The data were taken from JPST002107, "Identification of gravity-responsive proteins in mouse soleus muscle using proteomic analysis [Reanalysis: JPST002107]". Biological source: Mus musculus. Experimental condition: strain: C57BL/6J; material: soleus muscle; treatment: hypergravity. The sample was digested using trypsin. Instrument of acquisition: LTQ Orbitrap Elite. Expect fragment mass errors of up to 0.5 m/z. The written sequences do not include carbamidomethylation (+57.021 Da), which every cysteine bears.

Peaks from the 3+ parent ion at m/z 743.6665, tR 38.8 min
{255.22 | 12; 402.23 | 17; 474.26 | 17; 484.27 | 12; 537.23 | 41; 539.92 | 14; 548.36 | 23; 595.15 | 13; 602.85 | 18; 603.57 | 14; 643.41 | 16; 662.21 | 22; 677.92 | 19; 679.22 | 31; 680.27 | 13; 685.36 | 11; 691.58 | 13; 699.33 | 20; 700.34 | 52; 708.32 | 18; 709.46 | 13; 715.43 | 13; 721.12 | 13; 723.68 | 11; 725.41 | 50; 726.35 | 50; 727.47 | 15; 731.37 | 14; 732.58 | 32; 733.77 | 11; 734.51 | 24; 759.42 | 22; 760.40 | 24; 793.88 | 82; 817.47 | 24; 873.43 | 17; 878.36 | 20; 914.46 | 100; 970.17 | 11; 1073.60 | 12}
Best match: GDTGAP(+15.99)GAP(+15.99)GSQGAP(+15.99)GLQGMP(+15.99)GER
Estimated confidence: 35%
Ions assigned:
y_4+: 474.26
y_6+ +GM: 662.21
y_10+: 1073.60
y_10++: 537.23
y_16++: 793.88
y_19++ +P(+15.99)GA: 914.46
b_5+: 402.23
b_8+ +P(+15.99)GA: 643.41
b_20++: 878.36